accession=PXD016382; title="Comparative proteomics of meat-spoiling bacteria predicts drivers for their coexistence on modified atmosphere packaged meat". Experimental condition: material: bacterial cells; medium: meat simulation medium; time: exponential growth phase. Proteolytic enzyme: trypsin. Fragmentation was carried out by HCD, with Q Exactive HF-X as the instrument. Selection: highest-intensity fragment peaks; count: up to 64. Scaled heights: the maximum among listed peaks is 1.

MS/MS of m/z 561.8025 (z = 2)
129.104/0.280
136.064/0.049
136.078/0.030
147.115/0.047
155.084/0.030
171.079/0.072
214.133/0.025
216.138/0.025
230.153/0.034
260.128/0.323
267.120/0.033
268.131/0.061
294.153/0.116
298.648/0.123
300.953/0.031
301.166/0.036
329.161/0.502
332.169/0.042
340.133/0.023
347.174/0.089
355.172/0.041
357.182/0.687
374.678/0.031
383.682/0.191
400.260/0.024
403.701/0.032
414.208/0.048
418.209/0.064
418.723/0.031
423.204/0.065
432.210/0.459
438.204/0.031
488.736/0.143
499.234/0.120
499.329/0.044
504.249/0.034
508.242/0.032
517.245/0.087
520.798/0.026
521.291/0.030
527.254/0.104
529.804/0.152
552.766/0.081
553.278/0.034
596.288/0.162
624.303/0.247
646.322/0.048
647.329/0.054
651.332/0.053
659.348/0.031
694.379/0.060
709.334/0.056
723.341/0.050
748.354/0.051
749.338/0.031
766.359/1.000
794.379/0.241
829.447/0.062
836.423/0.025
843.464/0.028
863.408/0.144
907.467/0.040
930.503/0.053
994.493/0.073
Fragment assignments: y1-H2O (129.10), y1 (147.12), b2 (216.14), y2-CH4SO (230.15), y2 (294.15), b4 (400.26), y8^2+ (418.72), b10^2+ (488.74), b5 (499.33), precursor-CH4SO^2+ (529.80), precursor-NH3^2+ (553.28), y7 (723.34), b9 (829.45), y8 (836.42), y9-CH4SO (843.46), y9 (907.47), y10-CH4SO (930.50), y10 (994.49)
Interpretation: KSALVSAGDM(ox)K 0.90
Formula: C46H83N13O17S
Calculated monoisotopic mass: 1121.5751 Da
Precursor mass error: +13.7 ppm
Share of listed intensity explained: 18%
From protein: Large ribosomal subunit protein bL35 (rpmI, A0A1D2KL98)
Taxon: Brochothrix thermosphacta
Precursor neutral mass: 1121.590 Da